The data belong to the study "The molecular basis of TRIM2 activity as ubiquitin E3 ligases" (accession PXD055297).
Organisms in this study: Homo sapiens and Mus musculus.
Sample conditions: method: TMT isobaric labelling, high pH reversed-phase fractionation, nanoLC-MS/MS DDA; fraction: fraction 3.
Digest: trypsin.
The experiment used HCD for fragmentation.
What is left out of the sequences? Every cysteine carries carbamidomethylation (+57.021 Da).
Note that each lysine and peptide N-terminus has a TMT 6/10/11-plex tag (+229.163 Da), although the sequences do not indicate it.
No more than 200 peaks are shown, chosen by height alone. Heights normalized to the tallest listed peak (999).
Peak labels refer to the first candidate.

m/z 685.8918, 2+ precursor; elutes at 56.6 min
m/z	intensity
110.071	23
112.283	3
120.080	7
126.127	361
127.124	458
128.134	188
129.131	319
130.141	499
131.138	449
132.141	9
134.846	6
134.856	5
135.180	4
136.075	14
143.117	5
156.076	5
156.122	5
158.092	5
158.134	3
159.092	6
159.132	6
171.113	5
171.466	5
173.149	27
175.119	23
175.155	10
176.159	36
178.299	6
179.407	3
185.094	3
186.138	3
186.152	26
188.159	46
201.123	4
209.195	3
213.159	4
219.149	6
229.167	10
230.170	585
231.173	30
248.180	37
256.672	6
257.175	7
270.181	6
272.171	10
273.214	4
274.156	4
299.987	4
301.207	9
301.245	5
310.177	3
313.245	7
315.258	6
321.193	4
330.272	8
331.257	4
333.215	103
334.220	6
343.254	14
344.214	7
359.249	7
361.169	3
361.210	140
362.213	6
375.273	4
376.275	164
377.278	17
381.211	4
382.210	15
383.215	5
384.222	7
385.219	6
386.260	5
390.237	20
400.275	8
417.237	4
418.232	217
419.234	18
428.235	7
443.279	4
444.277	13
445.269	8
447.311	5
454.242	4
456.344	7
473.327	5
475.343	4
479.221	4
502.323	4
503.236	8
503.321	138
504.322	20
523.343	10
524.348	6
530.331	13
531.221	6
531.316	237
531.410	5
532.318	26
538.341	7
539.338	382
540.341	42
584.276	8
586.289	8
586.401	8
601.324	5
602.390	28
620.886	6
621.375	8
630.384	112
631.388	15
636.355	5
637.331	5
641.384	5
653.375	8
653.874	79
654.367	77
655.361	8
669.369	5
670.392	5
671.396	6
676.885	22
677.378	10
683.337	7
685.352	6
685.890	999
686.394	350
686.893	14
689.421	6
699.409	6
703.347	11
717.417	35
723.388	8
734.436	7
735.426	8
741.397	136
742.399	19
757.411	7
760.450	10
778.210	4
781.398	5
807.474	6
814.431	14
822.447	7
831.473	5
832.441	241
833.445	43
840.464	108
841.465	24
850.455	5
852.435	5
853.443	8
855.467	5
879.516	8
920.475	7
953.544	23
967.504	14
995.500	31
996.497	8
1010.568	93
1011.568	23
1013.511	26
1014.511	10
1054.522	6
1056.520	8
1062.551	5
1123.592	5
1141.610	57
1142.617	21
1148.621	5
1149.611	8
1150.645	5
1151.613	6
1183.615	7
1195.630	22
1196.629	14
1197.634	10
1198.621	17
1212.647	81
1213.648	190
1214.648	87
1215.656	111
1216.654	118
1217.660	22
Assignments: 376.275 = y1 +K | 539.338 = y2 +Y | 654.367 = y3 +D | 741.397 = y4 +S | 840.464 = y5 +V | 953.544 = y6 +I | 1010.568 = y7 +G | 361.210 = b1 +M | 418.232 = b2 +G | 531.316 = b3 +I | 630.384 = b4 +V | 717.417 = b5 +S | 832.441 = b6 +D | 995.500 = b7 +Y | 359.249 = y1-NH3 | 636.355 = y3-H2O | 723.388 = y4-H2O | 822.447 = y5-H2O | 699.409 = b5-H2O | 814.431 = b6-H2O | 333.215 = a1 | 390.237 = a2 | 503.321 = a3 | 602.390 = a4 | 689.421 = a5 | 676.885 = parent-H2O++ | 677.378 = parent-NH3++ | 685.890 = parent++ | 143.117 = GI-CO internal | 171.113 = GI internal | 213.159 = IV internal | 270.181 = GIV internal | 136.075 = Y immonium | 230.170 = tag ion | 126.127 = reporter ion | 127.124 = reporter ion | 128.134 = reporter ion | 129.131 = reporter ion | 130.141 = reporter ion | 131.138 = reporter ion | 132.141 = reporter ion M+1 | 231.173 = tag ion M+1 | 334.220 = a1 M+1 | 362.213 = b1 M+1 | 377.278 = y1 M+1 | 419.234 = b2 M+1 | 504.322 = a3 M+1 | 532.318 = b3 M+1 | 540.341 = y2 M+1 | 631.388 = b4 M+1 | 686.394 = parent++ M+1 | 686.893 = parent++ M+2 | 742.399 = y4 M+1 | 833.445 = b6 M+1 | 841.465 = y5 M+1 | 996.497 = b7 M+1 | 1011.568 = y7 M+1
Call: MGIVSDYK (very strong)
Chemical formula: C56[13C]8H105N11[15N]2O17S | Calculated mass: 1369.7681 Da | Precursor error: +0.7 ppm | Share of listed intensity explained: 80% | Backbone bonds with an ion: 7 of 7 | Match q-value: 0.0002 | Protein match: Ubiquitin-like modifier-activating enzyme 5 (Uba5, Q8VE47) | Location: 60-67 | Species: Mus musculus